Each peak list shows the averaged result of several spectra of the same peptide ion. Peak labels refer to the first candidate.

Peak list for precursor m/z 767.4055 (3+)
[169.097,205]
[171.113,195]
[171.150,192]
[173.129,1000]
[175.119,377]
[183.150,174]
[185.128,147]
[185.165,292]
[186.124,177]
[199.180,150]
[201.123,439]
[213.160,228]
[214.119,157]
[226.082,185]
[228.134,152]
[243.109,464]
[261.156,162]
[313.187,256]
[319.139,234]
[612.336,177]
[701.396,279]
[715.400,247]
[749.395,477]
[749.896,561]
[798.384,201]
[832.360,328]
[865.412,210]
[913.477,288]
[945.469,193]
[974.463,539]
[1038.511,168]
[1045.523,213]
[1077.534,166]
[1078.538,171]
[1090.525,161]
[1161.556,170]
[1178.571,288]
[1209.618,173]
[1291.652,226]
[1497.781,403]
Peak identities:
715.400,y6
1045.523,y9 +DNT
1497.781,y13
749.395,y13^2
201.123,b2 +TV
173.129,a2
749.896,y13^2 iso1
Likeliest peptide: TVFGN(+0.98)VALPLELDNTPKDEVK (prob. 90%)
Elemental formula: C103H166N24O35; Calculated mass: 2299.1947 Da; Intensity explained: 31%; Bonds covered: 4 of 20; From protein: Methionine import ATP-binding protein MetN (metN, P30750); Location: 98-118

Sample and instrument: Source species: Escherichia coli. The peptide ions were fragmented by HCD.